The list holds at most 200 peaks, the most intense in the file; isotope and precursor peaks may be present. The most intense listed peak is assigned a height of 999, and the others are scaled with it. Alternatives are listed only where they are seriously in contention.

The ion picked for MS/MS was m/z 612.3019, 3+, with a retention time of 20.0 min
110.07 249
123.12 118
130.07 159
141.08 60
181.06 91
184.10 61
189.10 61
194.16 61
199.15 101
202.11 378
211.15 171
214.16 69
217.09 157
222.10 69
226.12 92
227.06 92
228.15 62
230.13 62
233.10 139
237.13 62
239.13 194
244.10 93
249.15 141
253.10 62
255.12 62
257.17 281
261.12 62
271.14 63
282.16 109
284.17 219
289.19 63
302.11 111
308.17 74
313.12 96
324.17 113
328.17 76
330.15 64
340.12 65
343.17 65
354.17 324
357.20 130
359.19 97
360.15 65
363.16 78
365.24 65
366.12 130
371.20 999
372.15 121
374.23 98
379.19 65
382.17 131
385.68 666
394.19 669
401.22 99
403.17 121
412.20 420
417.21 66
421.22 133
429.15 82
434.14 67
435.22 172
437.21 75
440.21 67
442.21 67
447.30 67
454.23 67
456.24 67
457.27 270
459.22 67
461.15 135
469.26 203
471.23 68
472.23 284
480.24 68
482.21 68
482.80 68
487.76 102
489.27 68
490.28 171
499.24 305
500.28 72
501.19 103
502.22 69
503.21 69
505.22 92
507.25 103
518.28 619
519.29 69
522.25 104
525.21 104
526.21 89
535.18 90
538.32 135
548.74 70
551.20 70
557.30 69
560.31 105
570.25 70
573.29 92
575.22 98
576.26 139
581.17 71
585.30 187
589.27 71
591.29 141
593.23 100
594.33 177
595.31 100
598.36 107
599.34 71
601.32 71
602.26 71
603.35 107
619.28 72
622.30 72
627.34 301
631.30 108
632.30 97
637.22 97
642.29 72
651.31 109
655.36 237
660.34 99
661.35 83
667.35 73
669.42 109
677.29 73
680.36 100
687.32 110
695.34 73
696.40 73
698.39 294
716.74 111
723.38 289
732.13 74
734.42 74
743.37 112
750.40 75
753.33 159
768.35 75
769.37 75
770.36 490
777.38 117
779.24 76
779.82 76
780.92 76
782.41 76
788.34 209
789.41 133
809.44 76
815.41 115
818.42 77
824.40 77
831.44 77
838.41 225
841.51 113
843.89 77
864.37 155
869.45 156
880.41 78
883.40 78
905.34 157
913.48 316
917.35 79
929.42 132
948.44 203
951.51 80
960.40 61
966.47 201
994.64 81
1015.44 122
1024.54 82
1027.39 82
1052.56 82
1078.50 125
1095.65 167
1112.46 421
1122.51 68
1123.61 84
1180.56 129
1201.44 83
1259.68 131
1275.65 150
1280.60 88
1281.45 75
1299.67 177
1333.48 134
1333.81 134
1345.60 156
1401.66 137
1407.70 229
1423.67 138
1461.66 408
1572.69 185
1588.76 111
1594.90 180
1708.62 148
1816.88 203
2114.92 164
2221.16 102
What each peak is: y3 +NIK 374.23, y4 +D 489.27, y5 +A 560.31, y6 +Y 723.38, y7 +D 838.41, y8 +Q 966.47, y10 +DV 1180.56, b3 +RVD 371.20, b4 +F 518.28, b5 +H 655.36, b5^2 328.17, b6 +D 770.36, b6^2 385.68, b7 +V 869.45, b7^2 435.22, b8^2 +Q 499.24, b12 1461.66, b13^2 +N 788.34, y3-17 357.20, y4-17 472.23, y8-18 948.44, b3-17 354.17, b4-18 500.28, b6-17 753.33, b13-17^2 779.82, a4 490.28, a5 627.34, imm(H) 110.07, b4+i 519.29
Sequences that fit:
* RVDFHDVQDYADNIK (confidence 99%)
Modifications: none; Explained intensity: 28%; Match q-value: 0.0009; Source protein: Ras-related protein Rab-24 (RAB24, Q969Q5); Measured neutral mass: 1833.884 Da; Residues whose order the peaks leave open: R1-D3, I14-K15

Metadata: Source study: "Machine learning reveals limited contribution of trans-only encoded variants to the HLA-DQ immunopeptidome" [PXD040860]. The sample under study is from Homo sapiens. Experimental condition: run type: fraction series; strain: IHW09063; material: HLA-homozygous B lymphoblastoid cells; medium: RPMI with 15% fetal bovine serum and sodium pyruvate; extract: HLA-DQ-bound peptides (SPVL3 antibody affinity eluate); fraction: RP-HPLC fraction 20. Keep in mind that nobody digested this sample with a protease before measuring it. Mass spectrometer used: TripleTOF 5600.